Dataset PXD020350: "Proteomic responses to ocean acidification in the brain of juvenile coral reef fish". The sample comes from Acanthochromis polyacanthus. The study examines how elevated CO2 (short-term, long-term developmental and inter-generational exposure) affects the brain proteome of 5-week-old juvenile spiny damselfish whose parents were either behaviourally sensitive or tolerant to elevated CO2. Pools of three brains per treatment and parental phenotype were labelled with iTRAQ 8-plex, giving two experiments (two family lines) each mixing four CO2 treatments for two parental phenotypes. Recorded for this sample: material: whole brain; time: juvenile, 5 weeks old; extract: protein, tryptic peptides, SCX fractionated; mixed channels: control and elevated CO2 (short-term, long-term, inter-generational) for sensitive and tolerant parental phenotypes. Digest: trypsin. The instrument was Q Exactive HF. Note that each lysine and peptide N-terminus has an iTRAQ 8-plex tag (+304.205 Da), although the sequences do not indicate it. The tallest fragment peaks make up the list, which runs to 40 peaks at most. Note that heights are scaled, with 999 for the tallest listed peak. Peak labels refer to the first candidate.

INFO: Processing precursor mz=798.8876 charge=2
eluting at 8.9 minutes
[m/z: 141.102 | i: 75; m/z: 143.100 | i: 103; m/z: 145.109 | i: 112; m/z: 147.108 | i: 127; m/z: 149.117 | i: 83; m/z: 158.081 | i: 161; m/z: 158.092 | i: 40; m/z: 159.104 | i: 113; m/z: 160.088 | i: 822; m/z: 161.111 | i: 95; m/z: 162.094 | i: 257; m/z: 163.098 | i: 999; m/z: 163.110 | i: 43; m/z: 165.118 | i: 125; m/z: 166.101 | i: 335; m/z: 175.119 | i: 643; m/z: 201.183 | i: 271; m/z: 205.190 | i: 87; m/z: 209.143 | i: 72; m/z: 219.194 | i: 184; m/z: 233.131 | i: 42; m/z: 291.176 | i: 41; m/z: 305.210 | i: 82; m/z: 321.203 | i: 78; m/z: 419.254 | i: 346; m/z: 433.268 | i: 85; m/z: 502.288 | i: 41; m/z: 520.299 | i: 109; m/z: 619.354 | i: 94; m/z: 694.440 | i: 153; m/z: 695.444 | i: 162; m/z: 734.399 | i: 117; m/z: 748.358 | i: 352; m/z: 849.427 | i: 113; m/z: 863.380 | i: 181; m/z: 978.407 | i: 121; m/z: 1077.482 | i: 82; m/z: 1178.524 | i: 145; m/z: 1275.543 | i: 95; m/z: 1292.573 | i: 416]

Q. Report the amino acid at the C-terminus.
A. Arginine (R)

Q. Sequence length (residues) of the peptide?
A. A total of 12 residues.

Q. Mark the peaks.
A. y1-NH3 (158.09); y1 (175.12); tag ion (305.21); b1 (419.25); b2-H2O (502.29); b2 (520.30); b4 (734.40); y7 (748.36); b5 (849.43); y8 (863.38); y9 (978.41); y10 (1077.48); y11 (1178.52)

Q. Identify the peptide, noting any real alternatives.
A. NTVDDTGTQADR [99%]

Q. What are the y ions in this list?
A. y1, y7, y8, y9, y10 and y11.

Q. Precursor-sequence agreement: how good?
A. The computed m/z is 798.8920; the error is therefore -5.5 ppm.

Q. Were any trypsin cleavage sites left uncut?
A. Zero.